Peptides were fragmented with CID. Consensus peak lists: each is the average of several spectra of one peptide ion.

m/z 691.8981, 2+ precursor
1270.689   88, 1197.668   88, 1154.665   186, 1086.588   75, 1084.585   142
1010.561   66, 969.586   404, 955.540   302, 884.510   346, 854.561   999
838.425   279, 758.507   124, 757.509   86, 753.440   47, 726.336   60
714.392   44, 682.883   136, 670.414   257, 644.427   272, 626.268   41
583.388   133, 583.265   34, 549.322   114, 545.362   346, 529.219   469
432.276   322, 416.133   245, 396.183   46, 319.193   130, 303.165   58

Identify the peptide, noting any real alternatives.
  LN[Deamidated]GQDPLVILTAK 99%

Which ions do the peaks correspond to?
y(8) at 854.561; b(5) at 529.219; y(9) at 969.586; y(5) at 545.362; y(4) at 432.276; b(8) at 838.425; y(6) at 644.427; int N[Deamidated]GQD at 416.133; y(11) at 1154.665; prec-H2O++ at 682.883; y(3) at 319.193; y(10)++ at 549.322; y(7) at 757.509; b(4)-H2O at 396.183; b(6) at 626.268

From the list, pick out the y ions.
y3, y4, y5, y6, y7, y8, y9, y10 and y11.